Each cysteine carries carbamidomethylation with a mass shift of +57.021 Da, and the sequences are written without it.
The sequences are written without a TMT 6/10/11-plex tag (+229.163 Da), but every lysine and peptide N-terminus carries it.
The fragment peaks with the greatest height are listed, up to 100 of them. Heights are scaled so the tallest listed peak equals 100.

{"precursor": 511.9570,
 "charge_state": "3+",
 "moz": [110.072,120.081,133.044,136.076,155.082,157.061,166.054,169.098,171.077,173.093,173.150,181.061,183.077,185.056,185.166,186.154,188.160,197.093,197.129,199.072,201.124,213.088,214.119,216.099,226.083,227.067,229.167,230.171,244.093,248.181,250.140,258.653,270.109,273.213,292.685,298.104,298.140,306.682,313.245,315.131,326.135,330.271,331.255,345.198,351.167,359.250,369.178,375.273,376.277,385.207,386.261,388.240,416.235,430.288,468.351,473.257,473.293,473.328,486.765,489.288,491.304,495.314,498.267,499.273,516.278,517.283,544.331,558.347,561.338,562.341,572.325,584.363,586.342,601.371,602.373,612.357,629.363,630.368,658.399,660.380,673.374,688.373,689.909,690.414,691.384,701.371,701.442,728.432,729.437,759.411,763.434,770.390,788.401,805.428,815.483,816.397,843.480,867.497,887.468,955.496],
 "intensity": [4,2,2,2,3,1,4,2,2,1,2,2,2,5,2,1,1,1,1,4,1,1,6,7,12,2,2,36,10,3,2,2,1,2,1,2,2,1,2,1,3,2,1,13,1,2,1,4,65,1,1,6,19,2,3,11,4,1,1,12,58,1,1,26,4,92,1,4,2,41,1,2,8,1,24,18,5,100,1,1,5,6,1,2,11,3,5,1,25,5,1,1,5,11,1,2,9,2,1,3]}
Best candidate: N[Deamidated]ATLVNEADK (99%)
Mods: deamidation on N1; Explained intensity: 81%; Bond coverage: 9 of 9; Protein: Aminopeptidase N (Anpep, P97449)
Labelled peaks: 630.37 = b4, 517.28 = b3, 376.28 = y1, 491.30 = y2, 562.34 = y3, 230.17 = intact tag, 499.27 = b3-H2O, 729.44 = b5, 602.37 = a4, 416.24 = b2, 612.36 = b4-H2O, 345.20 = b1, 489.29 = a3, 226.08 = internal NE-H2O, 691.38 = y4, 805.43 = y5, 244.09 = internal NE, 843.48 = b6, 216.10 = internal NE-CO, 214.12 = internal VN, 388.24 = a2, 788.40 = y5-NH3, 701.44 = a5, 673.37 = y4-H2O, 473.29 = y2-H2O, 155.08 = internal AT-H2O, 955.50 = b7-NH3, 359.25 = y1-NH3, 544.33 = y3-H2O, 315.13 = internal NEA, 173.09 = internal AT, 815.48 = a6, 887.47 = y6-NH3

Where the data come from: Species sampled: Mus musculus. Experimental condition: strain: C57BL/6J; material: pancreatic islets.